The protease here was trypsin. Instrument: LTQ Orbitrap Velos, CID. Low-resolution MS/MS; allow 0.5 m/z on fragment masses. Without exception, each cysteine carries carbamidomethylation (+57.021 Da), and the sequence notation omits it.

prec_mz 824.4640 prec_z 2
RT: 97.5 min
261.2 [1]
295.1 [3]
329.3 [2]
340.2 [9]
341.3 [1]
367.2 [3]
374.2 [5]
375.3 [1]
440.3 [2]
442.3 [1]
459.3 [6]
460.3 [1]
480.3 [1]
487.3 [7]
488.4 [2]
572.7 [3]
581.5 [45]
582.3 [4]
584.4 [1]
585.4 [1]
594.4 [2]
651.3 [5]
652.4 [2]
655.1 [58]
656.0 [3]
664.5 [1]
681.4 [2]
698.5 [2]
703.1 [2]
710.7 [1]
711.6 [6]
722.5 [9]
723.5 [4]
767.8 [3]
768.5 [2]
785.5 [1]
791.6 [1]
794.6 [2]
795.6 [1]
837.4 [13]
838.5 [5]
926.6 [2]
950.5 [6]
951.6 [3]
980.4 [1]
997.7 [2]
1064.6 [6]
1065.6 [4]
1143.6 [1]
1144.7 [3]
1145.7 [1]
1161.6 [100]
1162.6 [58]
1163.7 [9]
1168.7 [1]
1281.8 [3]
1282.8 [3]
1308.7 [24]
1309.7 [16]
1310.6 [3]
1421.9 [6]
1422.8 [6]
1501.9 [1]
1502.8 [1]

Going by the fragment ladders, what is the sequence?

The precursor sits at m/z 824.4640 with charge 2+, so the neutral mass is 1646.913 Da.

The y series is read from the C-terminus and starts from water plus a proton (19.018):
y? 367.2: +348.2 = a gap that this step does not resolve
y? 480.3: +113.1 = L/I
y? 594.4: +114.1 = N
y? 651.3: +56.9 = G
y? 722.5: +71.2 = A
y? 837.4: +114.9 = D
y? 950.5: +113.1 = L/I
y? 1064.6: +114.1 = N
y? 1161.6: +97.0 = P
y? 1308.7: +147.1 = F
y? 1421.9: +113.2 = L/I
MH+ - last y ion: 226.0 = a gap, perhaps E + P, or L/I + L/I

b ladder, read from the N-terminal end, beginning with a proton (1.007):
b? 340.2: +339.2 = a gap that this step does not resolve
b? 487.3: +147.1 = F
b? 698.5: +211.2 = a gap, perhaps N + P
b? 926.6: +228.1 = a gap, perhaps D + L/I, or E + V, or M + P, or N + N
b? 1281.8: +355.2 = a gap that this step does not resolve
b? 1501.9: +220.1 = a gap, perhaps G + Y
Mass difference, last b ion to MH+ minus H2O: 128.0 = K/Q

From these steps alone: [226.0]LFPNLDAGNL[220.1](K/Q). Each L may be isoleucine.

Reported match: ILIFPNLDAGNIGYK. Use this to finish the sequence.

- IL: calculated 226.168, observed 226.0
- GY: calculated 220.085, observed 220.1
Its calculated mass is 1646.903 Da, and the precursor gives 1646.913.

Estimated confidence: 0.90
Fragment annotation: 1161.6 y(11); 655.1 y(12)(2+); 1162.6 y(11) M+1; 581.5 y(11)(2+); 1308.7 y(12); 1309.7 y(12) M+1; 837.4 y(8); 340.2 b(3); 722.5 y(7); 487.3 b(4); 1421.9 y(13); 459.3 a(4); 950.5 y(9); 711.6 y(13)(2+); 1064.6 y(10); 1422.8 y(13) M+1; 651.3 y(6); 838.5 y(8) M+1; 723.5 y(7) M+1; 1065.6 y(10) M+1; 1144.7 y(11)-17; 1281.8 b(12); 1282.8 b(12) M+1; 367.2 y(3); 951.6 y(9) M+1; 698.5 b(6); 926.6 b(8); 681.4 b(6)-17; 794.6 b(7)-17; 488.4 b(4) M+1; 594.4 y(5); 652.4 y(6) M+1; 1501.9 b(14); 480.3 y(4); 795.6 b(7)-17 M+1; 1502.8 b(14) M+1; 1145.7 y(11)-17 M+1